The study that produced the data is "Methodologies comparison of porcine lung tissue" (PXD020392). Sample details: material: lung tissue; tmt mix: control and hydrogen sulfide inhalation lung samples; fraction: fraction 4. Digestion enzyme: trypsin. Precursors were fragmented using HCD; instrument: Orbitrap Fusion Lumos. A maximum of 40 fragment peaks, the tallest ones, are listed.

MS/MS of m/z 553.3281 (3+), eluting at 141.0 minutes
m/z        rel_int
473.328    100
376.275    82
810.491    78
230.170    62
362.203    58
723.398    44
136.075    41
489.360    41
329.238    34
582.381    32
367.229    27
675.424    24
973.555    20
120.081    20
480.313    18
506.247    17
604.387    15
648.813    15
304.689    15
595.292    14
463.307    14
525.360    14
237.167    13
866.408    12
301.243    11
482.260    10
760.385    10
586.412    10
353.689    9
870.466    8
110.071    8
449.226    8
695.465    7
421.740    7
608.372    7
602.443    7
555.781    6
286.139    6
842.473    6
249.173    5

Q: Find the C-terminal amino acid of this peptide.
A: Lysine [K].

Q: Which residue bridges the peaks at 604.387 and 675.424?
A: The step is 71.037; alanine (A) has residue mass 71.037 and matches it.

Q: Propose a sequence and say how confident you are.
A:
#1 [TMT6plex]-HLQDFLADLK[TMT6plex] - confident

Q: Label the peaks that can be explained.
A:
m/z 376.275: y(1)
m/z 489.360: y(2)
m/z 604.387: y(3)
m/z 675.424: y(4)
m/z 367.229: b(1)
m/z 480.313: b(2)
m/z 608.372: b(3)
m/z 304.689: b(3)^2
m/z 723.398: b(4)
m/z 362.203: b(4)^2
m/z 870.466: b(5)
m/z 353.689: b(4)-17^2
m/z 842.473: a(5)
m/z 110.071: imm. H
m/z 120.081: imm. F
m/z 230.170: cleaved tag